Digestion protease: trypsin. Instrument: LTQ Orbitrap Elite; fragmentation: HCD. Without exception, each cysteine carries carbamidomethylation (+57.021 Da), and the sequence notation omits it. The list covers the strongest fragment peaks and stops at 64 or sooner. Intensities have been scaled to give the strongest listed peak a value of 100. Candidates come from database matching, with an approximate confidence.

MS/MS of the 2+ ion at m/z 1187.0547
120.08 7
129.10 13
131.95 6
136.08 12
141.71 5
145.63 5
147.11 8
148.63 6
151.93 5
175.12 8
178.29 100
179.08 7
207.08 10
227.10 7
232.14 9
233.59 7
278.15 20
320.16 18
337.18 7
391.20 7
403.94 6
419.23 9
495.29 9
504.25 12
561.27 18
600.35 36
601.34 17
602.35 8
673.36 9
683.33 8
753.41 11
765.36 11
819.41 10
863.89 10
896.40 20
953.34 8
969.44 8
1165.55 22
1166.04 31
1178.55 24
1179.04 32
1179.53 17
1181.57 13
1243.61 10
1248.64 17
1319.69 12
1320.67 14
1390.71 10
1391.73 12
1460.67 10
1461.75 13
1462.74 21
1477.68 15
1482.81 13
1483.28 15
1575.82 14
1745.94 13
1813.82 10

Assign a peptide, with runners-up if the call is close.
(+43.01)-YLVLDEADRMLDMGFGPEMK (confidence 0.85)

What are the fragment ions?
120.08: imm. F; 129.10: y1-H2O; 136.08: imm. Y; 147.11: y1; 179.08: a1; 207.08: b1; 278.15: y2; 320.16: b2; 419.23: b3; 504.25: y4; 561.27: y5; 765.36: y7; 863.89: y15 2+; 896.40: y8; 1460.67: b12-NH3

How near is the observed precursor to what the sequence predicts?
The expected m/z is 1187.0498, making the error +4.1 ppm.